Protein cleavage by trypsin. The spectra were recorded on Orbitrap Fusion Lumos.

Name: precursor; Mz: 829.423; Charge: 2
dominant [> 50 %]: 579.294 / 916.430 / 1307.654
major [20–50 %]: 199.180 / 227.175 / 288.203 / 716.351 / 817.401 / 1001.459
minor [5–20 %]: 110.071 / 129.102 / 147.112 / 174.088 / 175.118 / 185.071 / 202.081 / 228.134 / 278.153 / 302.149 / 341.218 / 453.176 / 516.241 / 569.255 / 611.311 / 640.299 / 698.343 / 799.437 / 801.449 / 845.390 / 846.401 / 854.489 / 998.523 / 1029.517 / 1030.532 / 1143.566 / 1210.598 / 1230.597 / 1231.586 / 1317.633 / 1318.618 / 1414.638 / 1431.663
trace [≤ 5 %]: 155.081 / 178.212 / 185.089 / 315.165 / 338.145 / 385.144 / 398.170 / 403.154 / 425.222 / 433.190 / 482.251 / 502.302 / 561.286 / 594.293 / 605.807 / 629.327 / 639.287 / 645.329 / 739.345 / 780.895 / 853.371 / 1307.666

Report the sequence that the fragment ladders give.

In neutral form, the 2+ precursor at m/z 829.423 has a mass of 1656.831 Da.

y ladder (C-terminus first), start = water + proton (19.018):
y1 147.112: +128.094 = K
y2 278.153: +131.041 = M
y3 425.222: +147.069 = F
y4 482.251: +57.029 = G
y5 579.294: +97.043 = P
y6 716.351: +137.057 = H
y7 845.390: +129.039 = E
y8 916.430: +71.040 = A
y9 1029.517: +113.087 = L/I
y10 1143.566: +114.049 = N
y11 1230.597: +87.031 = S
y12 1317.633: +87.036 = S
y13 1431.663: +114.030 = N
Interval from the last y ion to the full peptide (MH+): 226.18 = a gap consistent with L/I + L/I

b ladder as read from the N-terminus, with a proton (1.007) as the base:
b2 227.175: +226.168 = a gap consistent with L/I + L/I
b3 341.218: +114.043 = N
b 629.327: +288.109 = possibly C(+57.02) + K, or C(+57.02) + Q (order not shown)

These steps get as far as {226.168}NSSNLAEHPGFMK, leaving the gaps open. Leu and Ile weigh the same, so both are written L.

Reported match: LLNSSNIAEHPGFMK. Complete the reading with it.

The gap of 226.168 is LL, calculated 226.168.
Calculated mass 1656.829 Da; observed 1656.831 Da.

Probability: 99%
Interpreted peaks:
imm H 110.071
y1-H2O 129.102
y1 147.112
internal PG 155.081
internal NS-CO 174.088
a2 199.180
internal NS 202.081
b2 227.175
internal LN 228.134
y2 278.153
internal PGF 302.149
internal LNS 315.165
internal AEH 338.145
b3 341.218
internal NSSN 403.154
y3 425.222
internal PGFM 433.190
y4 482.251
y5 579.294
b6-H2O 611.311
b6 629.327
y6 716.351
y7 845.390
y8 916.430
y9 1029.517
y10 1143.566
y11 1230.597
y12 1317.633
y13-NH3 1414.638
y13 1431.663